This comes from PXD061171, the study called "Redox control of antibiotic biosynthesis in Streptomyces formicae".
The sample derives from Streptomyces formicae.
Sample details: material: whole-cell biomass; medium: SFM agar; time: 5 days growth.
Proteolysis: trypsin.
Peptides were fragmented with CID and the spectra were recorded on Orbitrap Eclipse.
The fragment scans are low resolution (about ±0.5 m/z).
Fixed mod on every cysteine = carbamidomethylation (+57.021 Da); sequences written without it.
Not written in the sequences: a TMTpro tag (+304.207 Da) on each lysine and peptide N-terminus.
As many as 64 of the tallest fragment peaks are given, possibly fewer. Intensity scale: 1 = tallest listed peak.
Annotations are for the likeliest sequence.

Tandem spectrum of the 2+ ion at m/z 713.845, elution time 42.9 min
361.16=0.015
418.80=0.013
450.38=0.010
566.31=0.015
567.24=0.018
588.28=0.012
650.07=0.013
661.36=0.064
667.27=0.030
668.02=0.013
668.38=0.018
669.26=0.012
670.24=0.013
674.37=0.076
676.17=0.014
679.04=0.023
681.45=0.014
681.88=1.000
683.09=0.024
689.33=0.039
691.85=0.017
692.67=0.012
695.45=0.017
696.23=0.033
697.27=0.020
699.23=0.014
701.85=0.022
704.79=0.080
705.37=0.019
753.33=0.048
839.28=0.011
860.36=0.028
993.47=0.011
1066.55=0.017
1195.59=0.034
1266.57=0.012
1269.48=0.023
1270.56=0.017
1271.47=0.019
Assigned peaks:
- 361.16: y3+ +EGR
- 674.37: y6+ +AIE
- 860.36: y8+ +AD
- 753.33: b4+
- 1066.55: b7+ +AIE
- 1195.59: b8+ +E
- 704.79: precursor-H2O++
Candidates, best first:
1) M[Oxidation]DADAIEEGR (prob. 0.90)
Mods: oxidation on M1 | Calculated mass: 1425.6730 Da | Explained intensity: 16% | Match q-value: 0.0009 | Neutral mass: 1425.675 Da